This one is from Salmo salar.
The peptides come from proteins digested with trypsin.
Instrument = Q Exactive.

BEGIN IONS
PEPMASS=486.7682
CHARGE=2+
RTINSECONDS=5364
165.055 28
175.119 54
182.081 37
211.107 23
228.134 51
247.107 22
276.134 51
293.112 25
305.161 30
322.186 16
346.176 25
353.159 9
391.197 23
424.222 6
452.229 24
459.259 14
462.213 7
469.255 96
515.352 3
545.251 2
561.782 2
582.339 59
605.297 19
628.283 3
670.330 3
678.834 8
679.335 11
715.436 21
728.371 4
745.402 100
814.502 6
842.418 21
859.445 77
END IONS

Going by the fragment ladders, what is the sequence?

Since the precursor at m/z 486.7682 has charge 2+, its neutral mass is 971.522 Da.

Here is the y series, read from the C-terminus and starting from water plus a proton (19.018):
y1 175.119: +156.101 = R
y2 322.186: +147.067 = F
y3 469.255: +147.069 = F
y4 582.339: +113.084 = L/I
y5 745.402: +163.063 = Y
y6 859.445: +114.043 = N
Subtracting the last y ion from MH+: 113.08 = L/I

b-ion ladder, read starting at the N-terminus, from a single proton (1.007):
b2 228.134: +227.127 = a gap that could be A + R, or L/I + N, or Q + V
b3 391.197: +163.063 = Y

Sequence matched: INYIFFR (theoretical mass 971.523 Da). The mass differences alone cannot distinguish L from I.

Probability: 99%
Peak annotations: 175.12 is y1, 322.19 is y2, 469.26 is y3, 582.34 is y4, 745.40 is y5, 859.45 is y6, 228.13 is b2, 391.20 is b3, 305.16 is y2-NH3, 452.23 is y3-NH3, 728.37 is y5-NH3, 842.42 is y6-NH3, 211.11 is b2-NH3, 424.22 is internal YIF